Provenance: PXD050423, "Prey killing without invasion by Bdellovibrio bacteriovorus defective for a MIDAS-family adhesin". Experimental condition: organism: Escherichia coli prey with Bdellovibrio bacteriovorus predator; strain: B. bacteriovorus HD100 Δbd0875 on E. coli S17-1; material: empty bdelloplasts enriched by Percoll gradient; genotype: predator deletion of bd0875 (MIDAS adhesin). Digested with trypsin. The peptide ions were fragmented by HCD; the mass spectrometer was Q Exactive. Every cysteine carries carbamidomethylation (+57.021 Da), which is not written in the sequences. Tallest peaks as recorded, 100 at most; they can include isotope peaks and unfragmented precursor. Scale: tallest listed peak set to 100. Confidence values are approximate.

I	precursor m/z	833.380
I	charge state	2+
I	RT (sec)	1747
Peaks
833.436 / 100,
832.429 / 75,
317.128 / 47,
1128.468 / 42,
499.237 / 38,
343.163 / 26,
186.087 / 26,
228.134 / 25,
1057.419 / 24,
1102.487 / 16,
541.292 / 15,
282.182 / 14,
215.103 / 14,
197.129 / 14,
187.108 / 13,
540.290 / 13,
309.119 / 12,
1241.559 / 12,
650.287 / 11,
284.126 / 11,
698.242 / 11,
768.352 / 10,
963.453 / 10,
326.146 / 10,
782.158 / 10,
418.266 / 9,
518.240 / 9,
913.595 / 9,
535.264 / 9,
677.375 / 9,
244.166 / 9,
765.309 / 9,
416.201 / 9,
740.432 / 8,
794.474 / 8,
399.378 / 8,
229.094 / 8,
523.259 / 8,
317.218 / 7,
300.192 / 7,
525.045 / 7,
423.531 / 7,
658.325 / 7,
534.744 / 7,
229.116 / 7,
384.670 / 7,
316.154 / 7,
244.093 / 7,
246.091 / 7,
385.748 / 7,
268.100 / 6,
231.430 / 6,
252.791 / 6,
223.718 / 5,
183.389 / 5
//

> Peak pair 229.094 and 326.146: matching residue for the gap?
gap=97.052; residue=proline (P); residue mass=97.053

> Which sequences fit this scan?
NNPVIAYEDDCVTR
ID confidence: 0.99

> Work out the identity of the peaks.
y9 at 1128.468; y8 at 1057.419; b3-NH3 at 309.119; y10 at 1241.559; y5 at 650.287; b3 at 326.146; y4-NH3 at 518.240; y4 at 535.264; y6 at 765.309; b2 at 229.094

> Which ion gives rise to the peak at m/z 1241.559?
The annotation at m/z 1241.559 is y10, which stands for the last 10 residues (IAYEDDCVTR), charge 1+.

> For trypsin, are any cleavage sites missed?
There are none.

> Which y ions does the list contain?
y4, y5, y6, y8, y9 and y10.